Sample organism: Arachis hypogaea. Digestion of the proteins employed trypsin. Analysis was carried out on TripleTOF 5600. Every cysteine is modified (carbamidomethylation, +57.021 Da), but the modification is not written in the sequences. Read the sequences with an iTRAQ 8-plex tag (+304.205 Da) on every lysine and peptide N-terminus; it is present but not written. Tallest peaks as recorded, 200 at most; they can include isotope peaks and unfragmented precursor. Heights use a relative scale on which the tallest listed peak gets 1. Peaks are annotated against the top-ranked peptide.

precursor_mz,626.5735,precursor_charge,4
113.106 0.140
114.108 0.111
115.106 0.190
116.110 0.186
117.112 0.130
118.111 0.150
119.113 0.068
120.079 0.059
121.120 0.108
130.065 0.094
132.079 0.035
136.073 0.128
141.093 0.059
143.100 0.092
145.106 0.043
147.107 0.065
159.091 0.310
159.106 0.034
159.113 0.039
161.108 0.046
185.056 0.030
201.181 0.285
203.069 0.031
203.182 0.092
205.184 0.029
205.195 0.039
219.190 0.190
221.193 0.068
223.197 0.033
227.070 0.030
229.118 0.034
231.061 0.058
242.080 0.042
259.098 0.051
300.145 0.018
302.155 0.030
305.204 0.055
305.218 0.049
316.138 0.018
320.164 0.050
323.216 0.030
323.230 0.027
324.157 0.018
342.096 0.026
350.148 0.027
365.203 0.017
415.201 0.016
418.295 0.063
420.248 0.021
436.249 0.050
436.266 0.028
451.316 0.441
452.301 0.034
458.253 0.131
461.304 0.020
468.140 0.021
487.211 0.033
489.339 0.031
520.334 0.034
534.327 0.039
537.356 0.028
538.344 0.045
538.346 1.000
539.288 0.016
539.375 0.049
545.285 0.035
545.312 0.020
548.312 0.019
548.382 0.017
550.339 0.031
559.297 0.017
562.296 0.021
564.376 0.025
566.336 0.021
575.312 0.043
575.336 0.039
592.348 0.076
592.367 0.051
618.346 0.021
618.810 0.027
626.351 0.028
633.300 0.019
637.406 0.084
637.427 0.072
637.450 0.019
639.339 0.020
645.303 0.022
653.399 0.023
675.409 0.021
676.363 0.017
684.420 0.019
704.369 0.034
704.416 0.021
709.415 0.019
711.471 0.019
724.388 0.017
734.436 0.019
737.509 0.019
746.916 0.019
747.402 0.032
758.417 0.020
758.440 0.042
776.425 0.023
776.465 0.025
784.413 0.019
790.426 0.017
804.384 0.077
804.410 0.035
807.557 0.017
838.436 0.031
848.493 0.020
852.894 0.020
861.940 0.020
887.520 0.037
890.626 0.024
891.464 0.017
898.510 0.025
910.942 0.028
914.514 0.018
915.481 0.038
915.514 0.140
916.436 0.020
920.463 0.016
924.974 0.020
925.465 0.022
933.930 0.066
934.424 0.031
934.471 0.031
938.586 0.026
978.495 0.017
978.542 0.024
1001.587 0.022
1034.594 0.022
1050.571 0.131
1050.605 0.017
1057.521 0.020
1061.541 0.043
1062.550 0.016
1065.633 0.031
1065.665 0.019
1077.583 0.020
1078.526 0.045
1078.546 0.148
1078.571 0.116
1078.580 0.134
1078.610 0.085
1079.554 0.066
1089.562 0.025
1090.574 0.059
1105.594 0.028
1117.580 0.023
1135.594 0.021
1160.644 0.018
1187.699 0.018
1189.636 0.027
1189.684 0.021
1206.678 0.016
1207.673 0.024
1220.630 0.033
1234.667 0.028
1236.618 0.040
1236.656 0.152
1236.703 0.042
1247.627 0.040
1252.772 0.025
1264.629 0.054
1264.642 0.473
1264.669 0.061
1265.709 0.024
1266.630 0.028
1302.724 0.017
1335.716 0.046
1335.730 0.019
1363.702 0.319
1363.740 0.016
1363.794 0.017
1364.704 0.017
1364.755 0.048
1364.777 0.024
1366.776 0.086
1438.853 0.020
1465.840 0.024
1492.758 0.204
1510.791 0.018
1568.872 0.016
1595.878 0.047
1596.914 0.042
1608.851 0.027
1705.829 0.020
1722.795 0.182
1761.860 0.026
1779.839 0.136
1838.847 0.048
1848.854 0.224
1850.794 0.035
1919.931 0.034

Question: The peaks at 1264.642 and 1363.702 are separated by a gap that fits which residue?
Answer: Between the peaks lies a gap of 99.060, matching valine (V), for which the residue mass is 99.068.

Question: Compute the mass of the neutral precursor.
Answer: Taking the proton mass 1.00728 off the m/z and then multiplying by 4 gives 2502.265 Da.

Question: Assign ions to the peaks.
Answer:
m/z 538.346: y(2)
m/z 1264.642: b(7)
m/z 451.316: y(1)
m/z 1363.702: b(8)
m/z 159.091: imm W
m/z 1848.854: b(13)-H2O
m/z 1492.758: b(9)
m/z 115.106: tag reporter
m/z 116.110: tag reporter
m/z 1722.795: b(11)
m/z 118.111: tag reporter
m/z 915.514: b(5)
m/z 113.106: tag reporter
m/z 1779.839: b(12)
m/z 458.253: b(5)^2+
m/z 1050.571: a(6)
m/z 117.112: tag reporter
m/z 136.073: imm Y
m/z 1078.571: b(6)
m/z 114.108: tag reporter
m/z 121.120: tag reporter
m/z 804.384: b(10)^2+
m/z 592.348: b(2)
m/z 637.427: y(3)
m/z 119.113: tag reporter
m/z 933.930: b(13)^2+
m/z 231.061: int. DD
m/z 436.249: b(1)
m/z 1335.716: a(8)
m/z 1061.541: b(6)-NH3
m/z 1247.627: b(7)-NH3
m/z 575.336: b(2)-NH3
m/z 704.369: y(10)-H2O^2+
m/z 229.118: int. VE
m/z 520.334: y(2)-H2O
m/z 934.424: b(13)^2+ M+1
m/z 350.148: int. YW
m/z 852.894: b(11)-H2O^2+
m/z 1364.704: b(8) M+1
m/z 1062.550: b(6)-NH3 M+1

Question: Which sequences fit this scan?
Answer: MRPPEYWVEDDGSVSK - very high, 99%

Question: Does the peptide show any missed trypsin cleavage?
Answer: None.

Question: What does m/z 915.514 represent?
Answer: m/z 915.514: b(5), the first 5 residues (MRPPE), charge 1+.

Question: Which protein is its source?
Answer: diaminopimelate decarboxylase (Ahy_B10g105507, A0A444X8L1), residues 458 to 473; the same sequence is also encoded elsewhere (other genes: 1).